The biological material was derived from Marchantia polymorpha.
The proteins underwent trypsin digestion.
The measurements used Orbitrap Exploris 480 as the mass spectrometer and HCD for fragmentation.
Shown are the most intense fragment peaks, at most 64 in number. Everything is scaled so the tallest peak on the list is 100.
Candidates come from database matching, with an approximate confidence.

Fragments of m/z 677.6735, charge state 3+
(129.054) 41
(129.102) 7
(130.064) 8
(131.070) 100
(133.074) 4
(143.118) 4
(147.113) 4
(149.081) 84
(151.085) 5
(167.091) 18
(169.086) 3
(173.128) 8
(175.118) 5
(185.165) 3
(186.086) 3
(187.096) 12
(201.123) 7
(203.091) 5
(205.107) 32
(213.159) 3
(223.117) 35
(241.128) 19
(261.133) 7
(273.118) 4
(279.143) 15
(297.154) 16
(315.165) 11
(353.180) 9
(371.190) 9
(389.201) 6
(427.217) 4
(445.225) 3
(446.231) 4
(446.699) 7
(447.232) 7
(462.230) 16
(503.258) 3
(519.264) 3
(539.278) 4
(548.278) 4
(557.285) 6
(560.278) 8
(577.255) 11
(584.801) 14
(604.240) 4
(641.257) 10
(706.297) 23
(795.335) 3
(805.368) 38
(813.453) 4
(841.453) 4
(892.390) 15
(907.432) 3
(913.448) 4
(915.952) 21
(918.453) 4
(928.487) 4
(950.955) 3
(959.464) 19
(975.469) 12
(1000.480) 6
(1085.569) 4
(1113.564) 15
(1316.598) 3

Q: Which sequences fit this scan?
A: LSGGSRPSVSQGIVEDASER
Estimated confidence: 99%

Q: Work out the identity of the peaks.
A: 175.118 [y1+] | 462.230 [y4+] | 577.255 [y5+] | 706.297 [y6+] | 805.368 [y7+] | 918.453 [y8+] | 975.469 [y9+] | 915.952 [y18++] | 959.464 [y19++] | 201.123 [b2+] | 315.165 [b4+] | 841.453 [b9+] | 928.487 [b10+] | 1113.564 [b12+] | 557.285 [b12++] | 187.096 [y3-H2O++] | 907.432 [y18-NH3++] | 950.955 [y19-NH3++] | 297.154 [b4-H2O+] | 548.278 [b12-H2O++] | 173.128 [a2+] | 813.453 [a9+] | 1085.569 [a12+] | 273.118 [int. SQG] | 371.190 [int. PSVS]

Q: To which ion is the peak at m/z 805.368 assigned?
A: The annotation at m/z 805.368 is y7+, which stands for the last 7 residues (VEDASER), charge 1+.

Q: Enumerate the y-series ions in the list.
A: y1, y4, y5, y6, y7, y8, y9, y18 and y19.

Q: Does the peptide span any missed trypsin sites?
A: The peptide contains none.